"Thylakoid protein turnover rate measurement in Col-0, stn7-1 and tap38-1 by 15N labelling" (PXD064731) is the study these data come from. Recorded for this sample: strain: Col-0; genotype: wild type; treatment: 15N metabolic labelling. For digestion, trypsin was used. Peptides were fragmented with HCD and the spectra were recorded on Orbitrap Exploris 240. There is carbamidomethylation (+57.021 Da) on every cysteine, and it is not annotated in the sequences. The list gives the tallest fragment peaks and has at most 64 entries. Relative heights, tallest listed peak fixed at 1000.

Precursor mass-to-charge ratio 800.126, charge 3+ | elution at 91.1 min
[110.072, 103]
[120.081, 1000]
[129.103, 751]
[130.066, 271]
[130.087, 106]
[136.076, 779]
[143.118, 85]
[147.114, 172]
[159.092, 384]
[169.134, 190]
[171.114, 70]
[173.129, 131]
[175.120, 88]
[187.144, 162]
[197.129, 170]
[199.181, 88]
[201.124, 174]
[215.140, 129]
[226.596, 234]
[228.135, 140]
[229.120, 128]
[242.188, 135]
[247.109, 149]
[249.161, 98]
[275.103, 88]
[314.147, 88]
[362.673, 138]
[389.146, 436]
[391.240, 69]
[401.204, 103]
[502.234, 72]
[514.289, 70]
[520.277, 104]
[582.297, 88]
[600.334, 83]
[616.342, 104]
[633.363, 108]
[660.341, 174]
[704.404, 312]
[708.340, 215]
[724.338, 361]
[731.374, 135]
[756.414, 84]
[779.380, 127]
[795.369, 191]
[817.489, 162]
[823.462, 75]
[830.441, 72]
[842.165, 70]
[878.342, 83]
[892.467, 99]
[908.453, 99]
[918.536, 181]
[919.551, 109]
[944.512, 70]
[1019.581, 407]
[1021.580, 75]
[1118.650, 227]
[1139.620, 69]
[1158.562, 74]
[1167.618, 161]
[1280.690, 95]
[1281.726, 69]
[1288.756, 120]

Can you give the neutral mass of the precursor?
That works out to 2397.356 Da: (m/z − 1.00728) × 3.

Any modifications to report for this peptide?
No.

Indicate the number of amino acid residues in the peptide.
Residue count: 22.

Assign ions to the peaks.
y_1 +K 147.114 | y_3 +ML 391.240 | y_4 +E 520.277 | y_5 +I 633.363 | y_6 +A 704.404 | y_7 +I 817.489 | y_8 +T 918.536 | y_9 +T 1019.581 | y_10 +V 1118.650 | y_12 +GI 1288.756 | b_2 +LK 242.188 | b_8 823.462 | b_11 +WTG 1167.618 | b_12 +I 1280.690 | y_1-18 129.103 | y_1-17 130.087 | y_5-17 616.342 | a_11 1139.620 | immonium W 159.092

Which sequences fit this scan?
LKPVEGAQWTGIVTTIAIEMLK (firm)

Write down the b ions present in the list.
b2, b8, b11 and b12.